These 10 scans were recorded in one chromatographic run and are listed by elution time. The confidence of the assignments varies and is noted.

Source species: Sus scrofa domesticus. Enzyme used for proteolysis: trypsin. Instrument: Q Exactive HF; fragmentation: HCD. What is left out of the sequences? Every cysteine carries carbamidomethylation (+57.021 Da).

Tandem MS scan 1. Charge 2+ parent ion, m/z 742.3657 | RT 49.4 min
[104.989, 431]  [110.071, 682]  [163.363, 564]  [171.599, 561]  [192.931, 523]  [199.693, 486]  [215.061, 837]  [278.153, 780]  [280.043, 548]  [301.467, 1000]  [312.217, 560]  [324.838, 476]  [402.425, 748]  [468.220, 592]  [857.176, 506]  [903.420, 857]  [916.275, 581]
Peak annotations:
- y2, 278.15
- y8, 903.42
- b5, 468.22
- imm. H, 110.07
Assignment: AGTHTLPVEQGDMK (weak, 60%); else another sequence or form (weak, 40%)

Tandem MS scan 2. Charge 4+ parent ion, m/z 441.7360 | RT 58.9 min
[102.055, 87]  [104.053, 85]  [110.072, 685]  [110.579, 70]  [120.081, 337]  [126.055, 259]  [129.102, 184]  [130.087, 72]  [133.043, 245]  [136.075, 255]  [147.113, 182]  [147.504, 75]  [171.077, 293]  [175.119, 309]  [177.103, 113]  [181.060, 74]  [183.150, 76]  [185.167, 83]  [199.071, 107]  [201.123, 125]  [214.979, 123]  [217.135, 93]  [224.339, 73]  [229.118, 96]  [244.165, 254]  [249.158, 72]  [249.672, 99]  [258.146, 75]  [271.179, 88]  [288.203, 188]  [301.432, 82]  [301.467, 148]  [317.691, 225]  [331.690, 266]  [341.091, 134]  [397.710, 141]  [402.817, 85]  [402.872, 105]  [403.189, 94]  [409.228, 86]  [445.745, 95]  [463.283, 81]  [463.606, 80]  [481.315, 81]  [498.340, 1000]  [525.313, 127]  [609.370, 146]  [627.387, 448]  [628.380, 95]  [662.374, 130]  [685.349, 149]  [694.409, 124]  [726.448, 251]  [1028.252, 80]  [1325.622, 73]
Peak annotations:
- y1, 175.12
- y2, 288.20
- y4, 498.34
- y4 2+, 249.67
- y5, 627.39
- y6, 726.45
- y12 2+, 694.41
- y12 3+, 463.28
- y2-NH3, 271.18
- y4-NH3, 481.32
- y5-H2O, 609.37
- b2-H2O, 199.07
- a1, 102.06
- internal TV, 201.12
- internal VE, 229.12
- imm. H, 110.07
- imm. C(cam), 133.04
Assignment: ESCTVRPAHVEPLLR (strong, 90%)

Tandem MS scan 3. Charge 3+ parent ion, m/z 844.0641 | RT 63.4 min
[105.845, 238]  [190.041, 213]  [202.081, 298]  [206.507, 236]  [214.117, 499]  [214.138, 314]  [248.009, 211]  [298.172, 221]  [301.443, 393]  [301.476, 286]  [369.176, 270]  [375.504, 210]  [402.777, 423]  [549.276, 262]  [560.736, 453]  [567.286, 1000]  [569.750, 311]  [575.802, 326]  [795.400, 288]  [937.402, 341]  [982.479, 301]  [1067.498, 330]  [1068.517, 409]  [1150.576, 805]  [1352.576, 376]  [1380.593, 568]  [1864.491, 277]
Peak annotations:
- y5, 567.29
- y9, 982.48
- y11, 1150.58
- y11 2+, 575.80
- b8, 937.40
- b10 2+, 569.75
- b12, 1380.59
- y5-H2O, 549.28
- b10-H2O 2+, 560.74
- internal NS, 202.08
Assignment: SERENYSANSLEPATNSLPADHK (weak, 60%); else another sequence or form (weak, 40%)

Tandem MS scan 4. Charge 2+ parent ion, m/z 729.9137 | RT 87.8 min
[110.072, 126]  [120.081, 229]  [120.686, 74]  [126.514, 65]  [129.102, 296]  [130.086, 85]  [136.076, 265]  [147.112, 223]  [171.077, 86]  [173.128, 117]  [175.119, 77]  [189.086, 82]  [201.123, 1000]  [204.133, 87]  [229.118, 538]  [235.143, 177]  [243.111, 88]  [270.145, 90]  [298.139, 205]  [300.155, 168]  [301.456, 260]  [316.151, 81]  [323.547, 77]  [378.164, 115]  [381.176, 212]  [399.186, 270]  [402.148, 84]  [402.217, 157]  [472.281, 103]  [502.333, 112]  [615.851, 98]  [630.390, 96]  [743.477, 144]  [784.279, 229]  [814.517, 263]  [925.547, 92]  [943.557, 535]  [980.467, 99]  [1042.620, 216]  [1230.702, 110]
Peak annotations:
- y1, 147.11
- y4, 502.33
- y5, 630.39
- y6, 743.48
- y7, 814.52
- y8, 943.56
- y8 2+, 472.28
- y9, 1042.62
- y11, 1230.70
- y11 2+, 615.85
- b2, 229.12
- b3, 316.15
- y1-H2O, 129.10
- y1-NH3, 130.09
- y8-H2O, 925.55
- b3-H2O, 298.14
- b4-H2O, 399.19
- a2, 201.12
- internal ST-H2O, 171.08
- internal ST, 189.09
- internal VEA, 300.16
Assignment: DLSTVEALQNLKK (very strong, 99%)

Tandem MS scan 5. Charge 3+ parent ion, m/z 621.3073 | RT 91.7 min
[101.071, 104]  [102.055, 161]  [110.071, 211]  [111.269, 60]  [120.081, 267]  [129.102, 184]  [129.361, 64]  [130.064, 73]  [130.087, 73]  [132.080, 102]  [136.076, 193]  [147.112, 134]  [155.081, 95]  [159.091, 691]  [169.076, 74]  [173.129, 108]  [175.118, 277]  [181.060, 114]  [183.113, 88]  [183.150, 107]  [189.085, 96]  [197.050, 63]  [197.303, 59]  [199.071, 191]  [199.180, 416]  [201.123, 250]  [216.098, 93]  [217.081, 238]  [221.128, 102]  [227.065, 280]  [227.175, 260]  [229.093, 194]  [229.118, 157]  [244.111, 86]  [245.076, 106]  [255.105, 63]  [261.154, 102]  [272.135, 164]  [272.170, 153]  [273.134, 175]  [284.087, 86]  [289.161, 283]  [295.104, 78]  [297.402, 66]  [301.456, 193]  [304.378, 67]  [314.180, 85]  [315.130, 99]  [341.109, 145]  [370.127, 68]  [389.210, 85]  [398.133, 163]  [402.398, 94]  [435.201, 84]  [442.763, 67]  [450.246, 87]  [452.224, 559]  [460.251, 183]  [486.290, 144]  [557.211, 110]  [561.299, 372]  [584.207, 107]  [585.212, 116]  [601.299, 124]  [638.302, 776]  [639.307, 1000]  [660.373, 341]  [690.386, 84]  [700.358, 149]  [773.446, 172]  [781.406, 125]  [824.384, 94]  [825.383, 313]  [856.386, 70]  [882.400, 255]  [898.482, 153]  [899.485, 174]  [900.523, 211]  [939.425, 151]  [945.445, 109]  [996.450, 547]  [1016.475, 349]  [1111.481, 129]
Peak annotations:
- y1, 147.11
- y2, 261.15
- y3, 389.21
- y4, 460.25
- y5, 561.30
- y6, 660.37
- y7, 773.45
- b2, 217.08
- y1-H2O, 129.10
- y1-NH3, 130.09
- b2-H2O, 199.07
- a2, 189.09
- imm. Q, 101.07
- imm. E, 102.06
Assignment: SETENEALSQLVTAQNK (strong, 90%)

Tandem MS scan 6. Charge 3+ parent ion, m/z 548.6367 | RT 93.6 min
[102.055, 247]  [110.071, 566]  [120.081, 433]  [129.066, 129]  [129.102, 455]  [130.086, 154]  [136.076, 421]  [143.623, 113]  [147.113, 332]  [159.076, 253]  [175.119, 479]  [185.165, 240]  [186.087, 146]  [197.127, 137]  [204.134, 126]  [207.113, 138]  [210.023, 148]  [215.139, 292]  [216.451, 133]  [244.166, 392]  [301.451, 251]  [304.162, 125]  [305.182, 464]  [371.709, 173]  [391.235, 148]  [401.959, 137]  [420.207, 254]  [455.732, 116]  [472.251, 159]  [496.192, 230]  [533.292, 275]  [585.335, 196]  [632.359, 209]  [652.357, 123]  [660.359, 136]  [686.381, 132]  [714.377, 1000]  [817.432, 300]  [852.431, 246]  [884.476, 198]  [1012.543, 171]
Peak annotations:
- y1, 147.11
- y2, 204.13
- y3, 305.18
- y4, 420.21
- y5, 533.29
- y6, 632.36
- y8, 817.43
- b4, 472.25
- b5, 585.34
- b6, 714.38
- b8, 884.48
- b9, 1012.54
- y1-H2O, 129.10
- y1-NH3, 130.09
- y7-H2O 2+, 371.71
- a6, 686.38
- imm. E, 102.06
Assignment: SREVLELGQVLDTGK (very strong, 99%)

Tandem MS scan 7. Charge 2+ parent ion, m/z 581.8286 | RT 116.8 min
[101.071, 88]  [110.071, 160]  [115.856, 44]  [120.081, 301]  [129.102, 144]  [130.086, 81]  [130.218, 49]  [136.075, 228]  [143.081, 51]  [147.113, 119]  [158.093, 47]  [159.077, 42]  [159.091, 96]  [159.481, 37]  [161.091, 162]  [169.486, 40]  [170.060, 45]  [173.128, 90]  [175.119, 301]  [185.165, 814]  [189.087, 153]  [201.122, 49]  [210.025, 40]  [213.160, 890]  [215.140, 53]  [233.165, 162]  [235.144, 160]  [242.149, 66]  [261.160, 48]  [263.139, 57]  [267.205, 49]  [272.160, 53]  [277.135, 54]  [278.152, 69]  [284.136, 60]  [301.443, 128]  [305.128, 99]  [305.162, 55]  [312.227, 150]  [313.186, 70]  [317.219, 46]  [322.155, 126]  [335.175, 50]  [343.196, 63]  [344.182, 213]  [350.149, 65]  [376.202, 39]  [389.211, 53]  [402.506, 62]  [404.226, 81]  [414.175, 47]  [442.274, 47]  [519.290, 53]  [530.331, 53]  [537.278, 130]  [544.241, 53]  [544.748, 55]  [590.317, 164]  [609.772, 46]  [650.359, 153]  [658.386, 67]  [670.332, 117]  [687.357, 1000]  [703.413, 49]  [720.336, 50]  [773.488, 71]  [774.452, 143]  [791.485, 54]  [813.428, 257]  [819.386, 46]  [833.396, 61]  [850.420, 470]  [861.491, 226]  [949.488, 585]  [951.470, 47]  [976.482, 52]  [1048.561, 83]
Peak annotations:
- y1, 147.11
- y2, 278.15
- y4, 519.29
- y6, 703.41
- y7, 774.45
- y8, 861.49
- b2, 189.09
- b4, 389.21
- y1-H2O, 129.10
- y1-NH3, 130.09
- a2, 161.09
- imm. Q, 101.07
Assignment: TSLSALAQLMK (strong, 90%)

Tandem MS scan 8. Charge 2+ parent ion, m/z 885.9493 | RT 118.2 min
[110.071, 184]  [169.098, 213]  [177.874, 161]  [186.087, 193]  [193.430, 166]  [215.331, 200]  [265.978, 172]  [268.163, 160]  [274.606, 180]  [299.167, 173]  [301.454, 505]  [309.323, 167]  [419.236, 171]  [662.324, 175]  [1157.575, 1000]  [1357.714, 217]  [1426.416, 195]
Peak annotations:
- y3, 419.24
- y10, 1157.58
- y12, 1357.71
- b2, 186.09
- b3, 299.17
- internal IGP, 268.16
Assignment: ANIDTVPVCIGPDFPR (strong, 90%)

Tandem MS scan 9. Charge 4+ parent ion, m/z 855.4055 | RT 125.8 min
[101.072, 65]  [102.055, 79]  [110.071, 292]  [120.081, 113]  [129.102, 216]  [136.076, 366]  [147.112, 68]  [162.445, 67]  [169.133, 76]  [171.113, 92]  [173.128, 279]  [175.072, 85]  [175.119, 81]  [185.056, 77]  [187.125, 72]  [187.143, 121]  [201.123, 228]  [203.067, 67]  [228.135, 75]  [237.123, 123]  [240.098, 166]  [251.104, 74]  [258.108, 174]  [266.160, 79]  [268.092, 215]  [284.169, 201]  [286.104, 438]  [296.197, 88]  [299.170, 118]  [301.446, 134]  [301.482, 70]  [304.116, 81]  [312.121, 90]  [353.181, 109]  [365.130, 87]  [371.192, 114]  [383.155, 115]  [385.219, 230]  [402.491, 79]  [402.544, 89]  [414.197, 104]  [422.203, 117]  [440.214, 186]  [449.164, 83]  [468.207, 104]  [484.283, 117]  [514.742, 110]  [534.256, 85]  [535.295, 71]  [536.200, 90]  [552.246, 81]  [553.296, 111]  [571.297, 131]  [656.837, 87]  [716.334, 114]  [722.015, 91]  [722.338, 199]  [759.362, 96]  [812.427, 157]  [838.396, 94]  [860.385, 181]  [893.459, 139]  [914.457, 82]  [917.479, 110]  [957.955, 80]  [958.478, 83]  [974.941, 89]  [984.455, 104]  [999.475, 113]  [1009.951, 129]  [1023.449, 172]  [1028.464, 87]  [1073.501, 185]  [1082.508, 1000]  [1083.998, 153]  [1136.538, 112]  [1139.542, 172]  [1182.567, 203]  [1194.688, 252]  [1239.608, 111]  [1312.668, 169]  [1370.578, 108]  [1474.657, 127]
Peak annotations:
- y1, 147.11
- y2, 284.17
- y3, 385.22
- y4, 484.28
- y7, 860.39
- y8, 1023.45
- y9, 1136.54
- y12, 1474.66
- y18 2+, 1082.51
- y18 3+, 722.02
- y20 2+, 1182.57
- b2, 203.07
- b3, 304.12
- y1-H2O, 129.10
- y2-H2O, 266.16
- y16-NH3 2+, 974.94
- y18-H2O 2+, 1073.50
- b2-H2O, 185.06
- b3-H2O, 286.10
- b4-H2O, 449.16
- b5-H2O, 536.20
- a2, 175.07
- internal PTSQ, 414.20
- imm. Q, 101.07
- imm. E, 102.06
- imm. H, 110.07
- imm. Y, 136.08
Assignment: DSTYSLSSTLSLPTSQYLSHNLYSCEVTHK (strong, 90%)

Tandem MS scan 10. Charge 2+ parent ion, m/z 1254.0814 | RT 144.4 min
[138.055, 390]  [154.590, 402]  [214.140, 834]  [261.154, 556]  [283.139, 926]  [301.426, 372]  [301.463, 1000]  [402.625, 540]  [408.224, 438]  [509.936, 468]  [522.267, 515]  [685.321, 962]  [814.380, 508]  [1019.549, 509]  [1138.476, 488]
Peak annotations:
- y2, 261.15
- y3, 408.22
- y4, 522.27
- y5, 685.32
- y6, 814.38
- internal PAN, 283.14
Assignment: [Acetyl]-SAEPANGPTEDQVEILEYNFNK (weak, 60%); else another sequence or form (weak, 40%)